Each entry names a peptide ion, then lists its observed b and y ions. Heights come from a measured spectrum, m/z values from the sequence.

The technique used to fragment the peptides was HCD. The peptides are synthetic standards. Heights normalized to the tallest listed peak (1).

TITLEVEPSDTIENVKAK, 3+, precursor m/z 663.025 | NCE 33
147.113, 0.08 (y1)
215.139, 0.67 (b2)
218.150, 0.09 (y2)
316.187, 0.16 (b3)
346.245, 0.09 (y3)
445.313, 0.06 (y4)
509.282, 0.02 (y9 2+)
552.798, 0.02 (y10 2+)
558.313, 0.02 (b5)
559.356, 0.11 (y5)
601.325, 0.60 (y11 2+)
665.846, 0.05 (y12 2+)
688.399, 0.22 (y6)
715.380, 0.04 (y13 2+)
779.902, 0.05 (y14 2+)
801.483, 0.10 (y7)
836.444, 0.03 (y15 2+)
886.967, 0.05 (y16 2+)
902.531, 0.12 (y8)
1017.557, 0.09 (y9)
1104.589, 0.12 (y10)
1201.642, 1.00 (y11)
1330.685, 0.17 (y12)
1429.753, 0.09 (y13)
1558.796, 0.03 (y14)

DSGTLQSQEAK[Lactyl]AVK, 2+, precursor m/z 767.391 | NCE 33
147.113, 0.41 (y1)
203.066, 0.19 (b2)
246.181, 0.12 (y2)
260.088, 0.11 (b3)
317.218, 0.26 (y3)
361.135, 0.42 (b4)
474.219, 0.09 (b5)
517.334, 0.27 (y4)
588.372, 0.27 (y5)
602.278, 0.06 (b6)
717.414, 0.21 (y6)
845.473, 0.22 (y7)
932.505, 1.00 (y8)
1017.448, 0.03 (b10)
1060.563, 0.57 (y9)
1173.647, 0.29 (y10)
1274.695, 0.04 (y11)

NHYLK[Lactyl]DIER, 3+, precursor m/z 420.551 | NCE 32
175.119, 0.31 (y1)
208.090, 0.01 (b3 2+)
209.126, 0.03 (y3 2+)
252.109, 0.52 (b2)
266.640, 0.01 (y4 2+)
304.162, 0.38 (y2)
364.690, 0.02 (b5 2+)
366.698, 0.07 (y5 2+)
415.172, 0.63 (b3)
417.246, 0.42 (y3)
422.203, 0.02 (b6 2+)
423.240, 0.03 (y6 2+)
528.257, 0.40 (b4)
532.273, 1.00 (y4)
543.267, 0.01 (b8 2+)
573.301, 0.01 (y8 2+)
728.373, 0.05 (b5)
732.389, 0.09 (y5)
843.400, 0.07 (b6)
845.473, 0.01 (y6)
956.484, 0.01 (b7)
1008.536, 0.01 (y7)

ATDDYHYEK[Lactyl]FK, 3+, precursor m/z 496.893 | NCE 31
147.113, 0.61 (y1)
173.092, 0.52 (b2)
294.181, 0.52 (y2)
393.705, 0.01 (y5 2+)
403.146, 0.01 (b4)
462.235, 1.00 (y6 2+)
494.297, 0.25 (y3)
498.191, 0.02 (b8 2+)
543.766, 0.73 (y7 2+)
601.280, 0.36 (y8 2+)
623.340, 0.31 (y4)
658.793, 0.97 (y9 2+)
709.317, 0.75 (y10 2+)
786.403, 0.87 (y5)
923.462, 0.35 (y6)
1086.526, 0.05 (y7)
1201.552, 0.03 (y8)

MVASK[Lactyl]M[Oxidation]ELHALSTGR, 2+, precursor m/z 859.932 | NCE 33
175.119, 0.17 (y1)
231.116, 0.53 (b2)
232.140, 0.13 (y2)
302.153, 0.18 (b3)
333.188, 0.15 (y3)
420.220, 0.53 (y4)
533.304, 0.37 (y5)
565.785, 0.09 (y10 2+)
604.341, 0.67 (y6)
665.843, 0.08 (y11 2+)
709.359, 0.19 (y12 2+)
741.400, 1.00 (y7)
744.877, 0.33 (y13 2+)
794.412, 0.11 (y14 2+)
854.484, 0.40 (y8)
865.379, 0.06 (b7)
983.527, 0.44 (y9)
1115.522, 0.07 (b9)
1130.562, 0.20 (y10)
1186.559, 0.08 (b10)
1299.644, 0.05 (b11)
1330.678, 0.09 (y11)
1417.710, 0.15 (y12)
1488.748, 0.14 (y13)

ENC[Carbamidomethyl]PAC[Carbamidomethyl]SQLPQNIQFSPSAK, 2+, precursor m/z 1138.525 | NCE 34
147.113, 0.15 (y1)
218.150, 0.17 (y2)
244.093, 0.15 (b2)
402.235, 0.52 (y4)
489.267, 0.36 (y5)
636.335, 0.20 (y6)
764.394, 0.19 (y7)
1216.632, 1.00 (y11)
1329.716, 0.26 (y12)
1544.807, 0.21 (y14)
1872.927, 0.17 (y17)

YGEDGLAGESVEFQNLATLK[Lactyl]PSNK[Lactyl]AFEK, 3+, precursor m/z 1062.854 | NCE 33
147.113, 0.17 (y1)
465.162, 0.06 (b4)
494.261, 0.04 (y4)
496.756, 0.10 (y8 2+)
596.814, 0.04 (y9 2+)
635.267, 0.09 (b6)
808.420, 0.04 (y6)
892.368, 0.06 (b9)
895.452, 0.07 (y7)
992.505, 1.00 (y8)
1078.469, 0.04 (b11)
1192.621, 0.24 (y9)
1305.705, 0.06 (y10)
1406.753, 0.09 (y11)
1477.790, 0.10 (y12)

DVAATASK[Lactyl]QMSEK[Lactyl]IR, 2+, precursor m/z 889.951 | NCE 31
175.119, 1.00 (y1)
215.103, 0.48 (b2)
286.140, 0.58 (b3)
288.203, 0.23 (y2)
357.177, 0.53 (b4)
458.225, 0.42 (b5)
488.319, 0.17 (y3)
529.262, 0.10 (b6)
616.294, 0.15 (b7)
617.362, 0.22 (y4)
625.824, 0.14 (y9 2+)
704.394, 0.47 (y5)
711.867, 0.04 (y11 2+)
746.353, 0.11 (b13 2+)
835.434, 0.32 (y6)
1075.509, 0.04 (b10)
1163.609, 0.17 (y8)
1250.641, 0.64 (y9)
1321.678, 0.26 (y10)
1422.726, 0.15 (y11)
1493.763, 0.02 (y12)
1564.800, 0.03 (y13)

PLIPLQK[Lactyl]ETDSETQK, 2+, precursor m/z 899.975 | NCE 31
147.113, 0.20 (y1)
211.144, 1.00 (b2)
324.228, 0.24 (b3)
376.219, 0.05 (y3)
421.281, 0.03 (b4)
496.295, 0.47 (b8 2+)
592.294, 0.18 (y5)
633.296, 0.08 (y10 2+)
707.321, 0.02 (y6)
738.365, 0.26 (y12 2+)
794.907, 0.09 (y13 2+)
808.368, 0.14 (y7)
851.449, 0.01 (y14 2+)
937.411, 0.12 (y8)
1137.527, 0.06 (y9)
1265.586, 0.05 (y10)
1378.670, 0.04 (y11)
1475.722, 0.32 (y12)
1588.807, 0.01 (y13)

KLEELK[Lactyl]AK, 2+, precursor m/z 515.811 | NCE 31
147.113, 0.41 (y1)
218.150, 0.31 (y2)
242.186, 0.13 (b2)
307.181, 0.01 (b5 2+)
371.229, 0.03 (b3)
407.239, 0.03 (b6 2+)
418.266, 0.21 (y3)
451.763, 0.01 (y7 2+)
531.350, 0.15 (y4)
613.356, 0.08 (b5)
660.393, 0.31 (y5)
789.435, 0.95 (y6)
813.472, 0.09 (b6)
884.509, 0.02 (b7)
902.519, 1.00 (y7)

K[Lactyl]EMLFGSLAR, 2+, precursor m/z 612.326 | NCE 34
175.119, 0.20 (y1)
246.156, 0.03 (y2)
330.166, 0.44 (b2)
359.240, 0.03 (y3)
446.272, 0.04 (y4)
461.206, 0.39 (b3)
503.294, 0.34 (y5)
574.291, 0.03 (b4)
650.362, 0.76 (y6)
763.446, 0.43 (y7)
894.487, 1.00 (y8)
1023.529, 0.35 (y9)